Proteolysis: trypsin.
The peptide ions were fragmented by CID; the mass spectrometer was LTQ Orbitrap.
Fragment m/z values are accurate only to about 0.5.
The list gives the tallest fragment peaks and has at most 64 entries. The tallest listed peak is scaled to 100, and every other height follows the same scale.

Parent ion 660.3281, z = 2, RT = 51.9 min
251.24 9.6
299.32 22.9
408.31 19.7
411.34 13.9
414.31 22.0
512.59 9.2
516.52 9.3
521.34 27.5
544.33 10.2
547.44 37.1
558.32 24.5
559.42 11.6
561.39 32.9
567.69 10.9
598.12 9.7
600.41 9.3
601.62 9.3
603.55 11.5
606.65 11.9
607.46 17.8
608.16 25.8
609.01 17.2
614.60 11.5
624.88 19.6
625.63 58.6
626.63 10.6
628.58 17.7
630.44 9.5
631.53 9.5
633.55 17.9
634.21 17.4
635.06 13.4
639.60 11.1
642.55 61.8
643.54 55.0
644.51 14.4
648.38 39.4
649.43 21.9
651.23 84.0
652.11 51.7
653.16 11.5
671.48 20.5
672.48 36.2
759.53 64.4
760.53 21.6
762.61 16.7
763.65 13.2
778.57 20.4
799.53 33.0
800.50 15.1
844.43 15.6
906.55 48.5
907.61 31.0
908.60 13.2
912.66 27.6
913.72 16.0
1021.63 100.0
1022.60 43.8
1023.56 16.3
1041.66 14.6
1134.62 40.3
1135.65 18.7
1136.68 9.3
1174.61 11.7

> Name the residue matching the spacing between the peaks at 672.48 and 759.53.
They sit 87.05 apart, and that matches serine (S) (residue mass 87.03).

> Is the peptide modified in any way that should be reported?
No, nothing to report.

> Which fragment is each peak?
[(299.32, "b(3)"), (414.31, "b(4)"), (544.33, "b(5)-NH3"), (561.39, "b(5)"), (603.55, "y(11)++"), (630.44, "b(6)-H2O"), (648.38, "b(6)"), (649.43, "b(6) M+1"), (651.23, "p-H2O++"), (672.48, "y(6)"), (759.53, "y(7)"), (760.53, "y(7) M+1"), (844.43, "b(8)"), (906.55, "y(8)"), (907.61, "y(8) M+1"), (1021.63, "y(9)"), (1022.60, "y(9) M+1"), (1134.62, "y(10)"), (1135.65, "y(10) M+1")]

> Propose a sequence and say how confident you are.
NALDFSPVEEAK [0.99]

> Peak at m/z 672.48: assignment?
Peak m/z 672.48 -> y(6): the last 6 residues (PVEEAK), charge 1+.

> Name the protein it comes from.
Ryanodine receptor 3 (Ryr3, A2AGL3), residues 4573 to 4584.

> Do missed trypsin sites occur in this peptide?
None were missed.

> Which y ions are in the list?
y6, y7, y8, y9, y10 and y11.